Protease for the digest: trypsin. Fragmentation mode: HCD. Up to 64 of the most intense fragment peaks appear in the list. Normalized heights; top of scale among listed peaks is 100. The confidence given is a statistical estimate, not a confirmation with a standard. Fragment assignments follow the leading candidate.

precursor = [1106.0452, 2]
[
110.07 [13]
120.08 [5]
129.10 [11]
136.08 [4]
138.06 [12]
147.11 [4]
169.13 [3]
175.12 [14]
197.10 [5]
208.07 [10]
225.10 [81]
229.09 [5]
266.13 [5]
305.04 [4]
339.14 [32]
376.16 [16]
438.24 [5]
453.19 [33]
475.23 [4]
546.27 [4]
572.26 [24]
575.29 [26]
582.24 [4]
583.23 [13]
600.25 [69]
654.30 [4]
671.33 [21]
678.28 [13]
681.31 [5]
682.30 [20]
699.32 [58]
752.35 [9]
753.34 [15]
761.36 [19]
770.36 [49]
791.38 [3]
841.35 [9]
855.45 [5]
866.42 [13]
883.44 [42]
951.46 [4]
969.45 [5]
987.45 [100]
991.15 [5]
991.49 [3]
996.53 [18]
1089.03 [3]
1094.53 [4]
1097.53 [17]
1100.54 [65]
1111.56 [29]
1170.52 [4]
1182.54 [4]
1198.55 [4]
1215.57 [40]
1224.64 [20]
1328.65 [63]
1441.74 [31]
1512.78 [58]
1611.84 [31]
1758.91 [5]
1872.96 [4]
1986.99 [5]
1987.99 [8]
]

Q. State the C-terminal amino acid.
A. K = lysine.

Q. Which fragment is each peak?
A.
147.11: y1 +K
438.24: y3 +QY
575.29: y4 +H
761.36: y6 +GE
987.45: y8 +PE
1100.54: y9 +L
1215.57: y10 +D
1328.65: y11 +L
1441.74: y12 +I
1512.78: y13 +A
1611.84: y14 +V
1758.91: y15 +F
1872.96: y16 +N
1986.99: y17 +N
225.10: b2 +SH
339.14: b3 +N
453.19: b4 +N
600.25: b5 +F
699.32: b6 +V
770.36: b7 +A
883.44: b8 +I
996.53: b9 +L
1111.56: b10 +D
1224.64: b11 +L
951.46: b17^2
129.10: y1-H2O
969.45: y8-H2O
1198.55: y10-NH3
582.24: b5-H2O
583.23: b5-NH3
681.31: b6-H2O
682.30: b6-NH3
752.35: b7-H2O
753.34: b7-NH3
866.42: b8-NH3
1094.53: b10-NH3
197.10: a2
572.26: a5
671.33: a6
855.45: a8
1097.53: precursor-NH3^2
229.09: NN internal
266.13: HQ internal
376.16: NNF internal
475.23: NNFV internal
678.28: PEGEHQ internal
110.07: immonium H
120.08: immonium F
136.08: immonium Y
1987.99: y17 M+1

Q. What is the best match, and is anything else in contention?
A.
#1 SHNNFVAILDLPEGEHQYK [99%]